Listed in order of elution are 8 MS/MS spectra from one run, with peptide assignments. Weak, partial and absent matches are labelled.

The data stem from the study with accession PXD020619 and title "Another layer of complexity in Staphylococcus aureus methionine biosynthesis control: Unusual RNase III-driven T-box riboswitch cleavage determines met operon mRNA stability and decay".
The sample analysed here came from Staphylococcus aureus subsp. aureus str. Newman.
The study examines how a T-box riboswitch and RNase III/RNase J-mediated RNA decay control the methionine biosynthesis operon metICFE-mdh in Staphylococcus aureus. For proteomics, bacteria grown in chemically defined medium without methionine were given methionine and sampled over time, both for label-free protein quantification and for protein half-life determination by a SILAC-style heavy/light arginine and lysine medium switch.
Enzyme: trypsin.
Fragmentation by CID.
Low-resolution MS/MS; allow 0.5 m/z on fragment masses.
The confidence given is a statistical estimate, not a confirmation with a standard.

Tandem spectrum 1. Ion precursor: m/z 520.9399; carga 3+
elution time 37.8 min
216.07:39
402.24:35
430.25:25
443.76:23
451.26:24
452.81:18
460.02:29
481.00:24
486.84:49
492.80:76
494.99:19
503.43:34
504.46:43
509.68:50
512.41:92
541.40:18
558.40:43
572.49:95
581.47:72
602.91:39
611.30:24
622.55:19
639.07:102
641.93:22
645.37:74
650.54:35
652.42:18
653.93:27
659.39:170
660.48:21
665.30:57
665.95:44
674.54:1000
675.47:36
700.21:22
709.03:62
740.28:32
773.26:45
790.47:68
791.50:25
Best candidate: not identified

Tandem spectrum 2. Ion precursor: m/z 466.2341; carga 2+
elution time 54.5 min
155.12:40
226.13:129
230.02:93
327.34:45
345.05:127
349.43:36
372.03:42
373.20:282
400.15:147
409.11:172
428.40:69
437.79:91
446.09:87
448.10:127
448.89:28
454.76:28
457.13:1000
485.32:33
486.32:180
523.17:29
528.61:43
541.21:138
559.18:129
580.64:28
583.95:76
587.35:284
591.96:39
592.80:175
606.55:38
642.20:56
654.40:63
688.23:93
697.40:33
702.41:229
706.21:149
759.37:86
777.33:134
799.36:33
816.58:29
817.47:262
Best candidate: GGDDTLFAK(+8) (prob. 99%)
PTMs: a heavy SILAC label on K9; Elemental formula: C34[13C]6H62N8[15N]2O15; Bonds covered: 8 of 8; Species: Staphylococcus aureus; Order not shown by the fragments: none
Identified fragments: 457.13 -> precursor-H2O^2+; 587.35 -> y5; 373.20 -> y3; 817.47 -> y7; 702.41 -> y6; 486.32 -> y4; 409.11 -> y7^2+; 706.21 -> b7; 400.15 -> y7-H2O^2+; 541.21 -> b6-H2O; 777.33 -> b8; 226.13 -> y2; 559.18 -> b6; 345.05 -> b4; 688.23 -> b7-H2O; 230.02 -> b3; 437.79 -> y8^2+; 446.09 -> b5; 759.37 -> b8-H2O; 155.12 -> y1; 799.36 -> y7-H2O

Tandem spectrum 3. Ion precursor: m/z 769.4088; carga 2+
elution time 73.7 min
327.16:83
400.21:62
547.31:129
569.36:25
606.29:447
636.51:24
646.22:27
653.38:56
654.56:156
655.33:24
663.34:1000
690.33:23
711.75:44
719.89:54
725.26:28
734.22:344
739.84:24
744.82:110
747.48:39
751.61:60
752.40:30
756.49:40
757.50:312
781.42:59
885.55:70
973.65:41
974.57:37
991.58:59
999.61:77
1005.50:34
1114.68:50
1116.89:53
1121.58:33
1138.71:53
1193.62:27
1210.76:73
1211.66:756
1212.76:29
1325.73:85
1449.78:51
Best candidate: VLNPDNQPIFGTSK(+8) (prob. 99%)
PTMs: a heavy SILAC label on K14; Elemental formula: C62[13C]6H108N16[15N]2O22; Bonds covered: 9 of 13; Species: Staphylococcus aureus; Order not shown by the fragments: P8-I9, G11-K14
Identified fragments: 663.34 -> y12^2+; 1211.66 -> y11; 606.29 -> y11^2+; 757.50 -> y7; 654.56 -> y12-H2O^2+; 547.31 -> y5; 1325.73 -> y12; 327.16 -> b3; 999.61 -> y9; 885.55 -> y8; 400.21 -> y4; 991.58 -> b9; 781.42 -> b7; 653.38 -> b6; 719.89 -> y13^2+; 1138.71 -> b10; 1114.68 -> y10; 973.65 -> b9-H2O; 1121.58 -> b10-NH3; 1212.76 -> y11 M+1; 1193.62 -> y11-H2O

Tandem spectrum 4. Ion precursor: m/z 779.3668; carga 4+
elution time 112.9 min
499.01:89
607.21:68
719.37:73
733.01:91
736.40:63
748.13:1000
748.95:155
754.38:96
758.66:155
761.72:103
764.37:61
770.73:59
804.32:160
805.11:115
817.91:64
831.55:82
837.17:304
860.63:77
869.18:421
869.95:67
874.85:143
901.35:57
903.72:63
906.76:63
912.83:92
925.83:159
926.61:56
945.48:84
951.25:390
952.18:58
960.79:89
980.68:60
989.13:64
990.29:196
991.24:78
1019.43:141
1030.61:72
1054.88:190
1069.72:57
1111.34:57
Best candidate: YTNDLGTEIEEIEIPEDH(cam)LDRAEEAR (prob. 50%); else YTNDLGTEIEEIEIPEDHLD(cam)RAEEAR (prob. 5%); else YTNDLGTEIEEIEIPED(cam)HLDRAEEAR (prob. 5%); else something unlisted (prob. 40%)
The site of the modification is ambiguous.
Identified fragments under the best match: 748.13 -> y12^2+; 869.18 -> y14^2+; 951.25 -> y24^3+ or b24-H2O^3+; 837.17 -> y21^3+; 990.29 -> y16^2+ or b9-NH3; 1054.88 -> y17^2+; 804.32 -> y13^2+; 925.83 -> y15^2+; 754.38 -> b13^2+; 912.83 -> y23^3+; 607.21 -> b5; 817.91 -> y20^3+; 1111.34 -> y18^2+

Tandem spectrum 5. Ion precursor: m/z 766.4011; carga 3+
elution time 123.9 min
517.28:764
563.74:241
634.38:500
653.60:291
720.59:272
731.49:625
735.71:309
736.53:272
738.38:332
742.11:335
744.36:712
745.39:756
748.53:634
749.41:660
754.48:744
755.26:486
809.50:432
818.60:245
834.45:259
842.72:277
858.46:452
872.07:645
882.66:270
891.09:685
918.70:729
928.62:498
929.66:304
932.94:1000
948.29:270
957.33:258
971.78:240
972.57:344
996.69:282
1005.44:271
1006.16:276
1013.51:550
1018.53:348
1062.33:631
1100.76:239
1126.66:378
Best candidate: (cam)-VDLNNTIGEIAQNNNLTQLR (prob. 65%); else something unlisted (prob. 35%)
Identified fragments: 517.28 -> y4; 744.36 -> y6; 891.09 -> b16^2+; 1062.33 -> b19^2+; 1013.51 -> b9 or y18^2+; 858.46 -> y7; 1126.66 -> b10; 972.57 -> y8; 735.71 -> y13^2+; 996.69 -> b18-H2O^2+; 720.59 -> b13^2+; 1005.44 -> b18^2+; 957.33 -> y17^2+; 563.74 -> b10^2+; 1100.76 -> y9

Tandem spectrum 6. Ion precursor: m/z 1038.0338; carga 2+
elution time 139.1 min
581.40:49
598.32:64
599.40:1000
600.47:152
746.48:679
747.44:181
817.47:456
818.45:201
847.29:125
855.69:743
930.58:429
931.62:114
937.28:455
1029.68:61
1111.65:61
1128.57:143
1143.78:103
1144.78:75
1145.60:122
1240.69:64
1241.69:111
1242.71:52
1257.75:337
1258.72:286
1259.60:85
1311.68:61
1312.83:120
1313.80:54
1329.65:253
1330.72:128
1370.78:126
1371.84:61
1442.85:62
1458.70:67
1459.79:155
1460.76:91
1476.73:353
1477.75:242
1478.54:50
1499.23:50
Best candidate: SDYPNQINNVLAFPGIFR(+10) (prob. 99%)
PTMs: a heavy SILAC label on R18; Elemental formula: C89[13C]6H141N21[15N]4O27; Bonds covered: 10 of 17; Species: Staphylococcus aureus; Order not shown by the fragments: S1-D2, P4-Q6, P14-R18
Identified fragments: 599.40 -> y5; 855.69 -> y15^2+; 746.48 -> y6; 817.47 -> y7; 937.28 -> y16^2+; 930.58 -> y8; 1476.73 -> b13; 1257.75 -> y11; 1329.65 -> b12; 1477.75 -> b13 M+1; 818.45 -> b7; 747.44 -> y6 M+1; 1459.79 -> b13-NH3; 600.47 -> y5 M+1; 1128.57 -> b10-NH3; 1330.72 -> b12 M+1; 1370.78 -> y12; 1145.60 -> b10; 931.62 -> y8 M+1; 1241.69 -> b11-NH3; 1143.78 -> y10; 1460.76 -> b13-NH3 M+1; 1144.78 -> y10 M+1; 1458.70 -> b13-H2O; 1371.84 -> y12 M+1; 1029.68 -> y9; 1311.68 -> b12-H2O; 1242.71 -> b11-NH3 M+1; 581.40 -> y5-H2O

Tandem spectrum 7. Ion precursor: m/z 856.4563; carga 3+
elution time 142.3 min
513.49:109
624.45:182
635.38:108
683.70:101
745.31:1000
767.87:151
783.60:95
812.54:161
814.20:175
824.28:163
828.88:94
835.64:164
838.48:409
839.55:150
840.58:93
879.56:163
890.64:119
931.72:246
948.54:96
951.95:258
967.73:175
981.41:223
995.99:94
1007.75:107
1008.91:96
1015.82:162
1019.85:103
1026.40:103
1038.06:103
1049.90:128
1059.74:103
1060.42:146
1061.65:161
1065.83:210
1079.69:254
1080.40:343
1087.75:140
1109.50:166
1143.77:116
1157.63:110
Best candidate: unassigned

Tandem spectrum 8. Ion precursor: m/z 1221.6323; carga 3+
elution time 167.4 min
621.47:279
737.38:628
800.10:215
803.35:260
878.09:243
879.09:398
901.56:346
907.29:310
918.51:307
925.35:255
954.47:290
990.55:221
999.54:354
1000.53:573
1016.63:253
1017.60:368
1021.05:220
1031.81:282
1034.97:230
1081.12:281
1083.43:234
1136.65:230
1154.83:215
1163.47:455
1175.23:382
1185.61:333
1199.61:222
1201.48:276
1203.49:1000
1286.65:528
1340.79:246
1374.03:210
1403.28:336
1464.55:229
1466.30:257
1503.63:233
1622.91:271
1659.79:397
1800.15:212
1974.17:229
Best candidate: NIVAAGLADQC(cam)EVQLAYAIGVAEPVSIAIDTFGTGK picked at isotope +1 (prob. 30%); else something unlisted (prob. 70%)
Identified fragments: 879.09 -> y18-H2O^2+; 1031.81 -> y21-H2O^2+; 621.47 -> b7-H2O; 803.35 -> y16^2+; 1503.63 -> y29-H2O^2+ or y29-NH3^2+